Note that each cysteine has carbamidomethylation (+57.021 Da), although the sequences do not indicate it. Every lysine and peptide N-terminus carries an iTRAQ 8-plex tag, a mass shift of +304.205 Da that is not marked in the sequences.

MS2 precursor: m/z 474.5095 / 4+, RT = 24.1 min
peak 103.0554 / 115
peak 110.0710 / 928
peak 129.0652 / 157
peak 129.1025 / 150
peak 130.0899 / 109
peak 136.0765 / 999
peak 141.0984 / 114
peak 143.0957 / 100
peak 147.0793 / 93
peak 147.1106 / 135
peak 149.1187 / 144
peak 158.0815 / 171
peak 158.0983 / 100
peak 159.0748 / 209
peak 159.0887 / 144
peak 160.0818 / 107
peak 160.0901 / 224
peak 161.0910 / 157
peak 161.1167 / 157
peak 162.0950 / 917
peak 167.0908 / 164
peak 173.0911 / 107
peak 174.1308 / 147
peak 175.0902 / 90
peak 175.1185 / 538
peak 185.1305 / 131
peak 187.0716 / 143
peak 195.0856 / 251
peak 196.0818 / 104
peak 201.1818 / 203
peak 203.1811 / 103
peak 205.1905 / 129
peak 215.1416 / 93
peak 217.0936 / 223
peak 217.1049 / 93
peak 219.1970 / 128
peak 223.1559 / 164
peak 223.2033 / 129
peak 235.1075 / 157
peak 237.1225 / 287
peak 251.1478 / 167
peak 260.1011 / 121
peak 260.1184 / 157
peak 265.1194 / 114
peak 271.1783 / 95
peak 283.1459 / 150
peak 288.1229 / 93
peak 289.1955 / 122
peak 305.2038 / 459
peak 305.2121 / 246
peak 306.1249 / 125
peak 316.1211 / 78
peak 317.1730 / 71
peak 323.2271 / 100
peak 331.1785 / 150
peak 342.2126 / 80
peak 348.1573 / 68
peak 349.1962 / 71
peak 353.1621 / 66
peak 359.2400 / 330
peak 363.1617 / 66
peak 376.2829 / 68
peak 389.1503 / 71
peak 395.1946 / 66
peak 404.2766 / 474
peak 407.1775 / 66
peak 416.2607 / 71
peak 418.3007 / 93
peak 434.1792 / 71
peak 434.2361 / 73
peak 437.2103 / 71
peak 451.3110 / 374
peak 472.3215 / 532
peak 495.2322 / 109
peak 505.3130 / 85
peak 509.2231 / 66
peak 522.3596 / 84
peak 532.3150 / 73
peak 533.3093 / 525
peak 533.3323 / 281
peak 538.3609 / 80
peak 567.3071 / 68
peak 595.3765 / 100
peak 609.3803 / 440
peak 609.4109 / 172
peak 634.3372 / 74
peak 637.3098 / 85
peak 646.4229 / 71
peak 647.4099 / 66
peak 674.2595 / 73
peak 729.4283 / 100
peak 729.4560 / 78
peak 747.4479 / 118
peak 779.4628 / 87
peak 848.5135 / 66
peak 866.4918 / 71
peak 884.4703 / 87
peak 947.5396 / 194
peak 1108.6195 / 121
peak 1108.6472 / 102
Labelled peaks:
- 451.31: y(1)
- 538.36: y(2)
- 595.38: y(3)
- 884.47: y(6)
- 404.28: b(1)
- 533.33: b(2)
- 646.42: b(3)
- 747.45: b(4)
- 729.46: b(4)-18
- 376.28: a(1)
- 136.08: Y immonium
Call: VEITYTSSDGSK (99%)
Modifications: only the fixed ones
Molecular formula: C68[13C]14H135N19[15N]2O29
Monoisotopic mass: 1894.0145 Da
Mass error: -3.0 ppm
Bond coverage: 8 of 11
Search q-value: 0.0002
From protein: Isocitrate dehydrogenase [NADP] (IDH1, A0ABI7YFB6)
Residues: 152-163
Precursor neutral mass: 1894.009 Da

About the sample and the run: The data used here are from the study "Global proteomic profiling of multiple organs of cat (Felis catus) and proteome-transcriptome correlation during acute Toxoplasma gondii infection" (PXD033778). The sample derives from Felis catus. Conditions of this sample: time: 7 days post-infection. Proteolytic enzyme: trypsin. Measurements were performed with TripleTOF 5600 as the instrument.